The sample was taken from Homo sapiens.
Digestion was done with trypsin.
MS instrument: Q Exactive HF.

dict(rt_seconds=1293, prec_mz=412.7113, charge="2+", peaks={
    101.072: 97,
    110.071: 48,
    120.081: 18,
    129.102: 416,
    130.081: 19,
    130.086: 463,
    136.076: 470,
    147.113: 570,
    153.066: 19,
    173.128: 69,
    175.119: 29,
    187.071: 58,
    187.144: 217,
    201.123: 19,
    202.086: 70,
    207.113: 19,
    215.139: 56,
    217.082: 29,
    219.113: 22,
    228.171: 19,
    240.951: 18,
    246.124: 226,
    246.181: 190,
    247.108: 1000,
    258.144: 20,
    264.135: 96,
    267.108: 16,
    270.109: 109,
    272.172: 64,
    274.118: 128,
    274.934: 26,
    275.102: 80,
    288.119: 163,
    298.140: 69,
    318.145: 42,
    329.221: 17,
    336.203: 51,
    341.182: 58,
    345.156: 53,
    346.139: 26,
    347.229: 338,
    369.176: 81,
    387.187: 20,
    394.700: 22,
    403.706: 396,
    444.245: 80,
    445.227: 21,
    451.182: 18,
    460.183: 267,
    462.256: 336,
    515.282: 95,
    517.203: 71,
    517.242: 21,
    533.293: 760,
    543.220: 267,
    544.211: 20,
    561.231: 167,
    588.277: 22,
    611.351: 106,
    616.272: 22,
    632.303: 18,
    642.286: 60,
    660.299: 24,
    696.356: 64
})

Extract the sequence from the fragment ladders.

Precursor (2+) at m/z 412.7113: neutral mass 823.408 Da.

y series, reading in from the C-terminus, initial value water plus a proton (19.018):
y1 147.113: +128.095 = K
y2 246.181: +99.068 = V
y3 347.229: +101.048 = T
y4 462.256: +115.027 = D
y5 533.293: +71.037 = A
y6 696.356: +163.063 = Y
Last y ion to whole peptide (MH+): 128.06 = Q

Match: QYADTVK, calculated mass 823.408 Da.

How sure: confident
Assignments: [(147.113, "y1+"), (246.181, "y2+"), (347.229, "y3+"), (462.256, "y4+"), (533.293, "y5+"), (696.356, "y6+"), (129.102, "y1-H2O+"), (130.086, "y1-NH3+"), (228.171, "y2-H2O+"), (329.221, "y3-H2O+"), (444.245, "y4-H2O+"), (445.227, "y4-NH3+"), (515.282, "y5-H2O+"), (258.144, "y5-H2O++"), (274.118, "b2-H2O+"), (275.102, "b2-NH3+"), (345.156, "b3-H2O+"), (346.139, "b3-NH3+"), (460.183, "b4-H2O+"), (561.231, "b5-H2O+"), (660.299, "b6-H2O+"), (101.072, "a1+"), (264.135, "a2+"), (403.706, "parent-H2O++"), (173.128, "int. TV-CO"), (187.071, "int. AD"), (201.123, "int. TV"), (217.082, "int. DT"), (270.109, "int. ADT-H2O"), (288.119, "int. ADT"), (387.187, "int. ADTV"), (451.182, "int. YADT"), (136.076, "imm(Y)")]